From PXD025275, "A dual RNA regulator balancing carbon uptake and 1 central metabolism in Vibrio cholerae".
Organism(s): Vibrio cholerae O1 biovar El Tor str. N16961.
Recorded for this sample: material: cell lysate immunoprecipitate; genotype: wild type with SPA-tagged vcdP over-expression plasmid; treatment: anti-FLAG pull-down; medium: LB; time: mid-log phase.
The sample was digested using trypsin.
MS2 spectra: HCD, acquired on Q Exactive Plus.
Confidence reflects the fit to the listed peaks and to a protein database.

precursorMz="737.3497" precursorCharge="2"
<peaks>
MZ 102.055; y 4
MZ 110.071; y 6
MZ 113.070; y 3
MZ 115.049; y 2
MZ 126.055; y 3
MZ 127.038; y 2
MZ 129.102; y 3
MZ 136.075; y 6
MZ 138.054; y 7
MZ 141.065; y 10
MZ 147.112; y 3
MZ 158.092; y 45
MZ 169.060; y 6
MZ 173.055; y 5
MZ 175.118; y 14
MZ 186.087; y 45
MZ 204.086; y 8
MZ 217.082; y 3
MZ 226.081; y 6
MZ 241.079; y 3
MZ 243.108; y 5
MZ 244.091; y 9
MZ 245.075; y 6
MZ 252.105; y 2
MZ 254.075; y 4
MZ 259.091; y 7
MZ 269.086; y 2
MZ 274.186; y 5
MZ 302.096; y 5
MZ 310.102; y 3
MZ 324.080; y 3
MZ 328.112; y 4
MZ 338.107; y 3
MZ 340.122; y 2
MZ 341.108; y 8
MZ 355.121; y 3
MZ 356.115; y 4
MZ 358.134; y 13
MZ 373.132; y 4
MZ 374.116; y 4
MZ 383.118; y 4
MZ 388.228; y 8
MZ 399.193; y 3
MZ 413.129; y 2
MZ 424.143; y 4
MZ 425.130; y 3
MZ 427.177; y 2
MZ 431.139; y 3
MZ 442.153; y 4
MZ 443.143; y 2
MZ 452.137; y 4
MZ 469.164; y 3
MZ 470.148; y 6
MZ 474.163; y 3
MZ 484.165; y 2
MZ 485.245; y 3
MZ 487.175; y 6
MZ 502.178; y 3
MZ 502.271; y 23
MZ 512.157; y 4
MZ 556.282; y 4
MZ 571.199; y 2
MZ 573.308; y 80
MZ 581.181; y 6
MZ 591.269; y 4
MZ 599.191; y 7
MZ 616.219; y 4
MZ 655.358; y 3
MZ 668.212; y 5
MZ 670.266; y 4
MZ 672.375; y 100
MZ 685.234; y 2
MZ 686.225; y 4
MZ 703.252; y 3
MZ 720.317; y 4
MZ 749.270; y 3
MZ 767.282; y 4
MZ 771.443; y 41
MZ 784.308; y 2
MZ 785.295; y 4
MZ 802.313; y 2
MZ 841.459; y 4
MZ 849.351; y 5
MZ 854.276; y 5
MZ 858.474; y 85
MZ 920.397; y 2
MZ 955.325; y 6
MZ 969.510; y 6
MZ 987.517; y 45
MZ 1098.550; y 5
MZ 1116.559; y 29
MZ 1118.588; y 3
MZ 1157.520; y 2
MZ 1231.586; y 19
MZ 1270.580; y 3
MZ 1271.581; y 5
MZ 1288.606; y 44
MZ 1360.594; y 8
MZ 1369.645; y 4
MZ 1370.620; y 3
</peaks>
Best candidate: NAGDEESVVANNVR
ID confidence: 99%
Calculated monoisotopic mass: 1472.6855 Da; Matched intensity: 79%; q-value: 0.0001; Protein: Chaperonin GroEL 1 (groEL1, Q9KNR7); Position in protein: 457-470; Observed mass: 1472.685 Da; Residues the ladder does not order: N1-A2
Labelled peaks: E immonium 102.055, a_2 158.092, b_2-NH3 169.060, int. GD 173.055, y_1 175.118, b_2 186.087, int. ES 217.082, b_3-NH3 226.081, int. EE-H2O 241.079, b_3 243.108, int. AGD 244.091, int. DE 245.075, int. EE 259.091, y_2 274.186, int. GDE 302.096, b_4-H2O 340.122, b_4-NH3 341.108, b_4 358.134, int. AGDE 373.132, int. DEE 374.116, y_3 388.228, int. GDEE 431.139, b_5-H2O 469.164, b_5-NH3 470.148, y_4-NH3 485.245, b_5 487.175, y_4 502.271, y_5-NH3 556.282, y_5 573.308, b_6-NH3 599.191, b_6 616.219, y_6 672.375, b_7-H2O 685.234, b_7-NH3 686.225, b_7 703.252, y_7 771.443, b_8-H2O 784.308, b_8-NH3 785.295, b_8 802.313, y_8 858.474, y_9-H2O 969.510, y_9 987.517, y_10-H2O 1098.550, y_10 1116.559, y_11 1231.586, y_12-NH3 1271.581, y_12 1288.606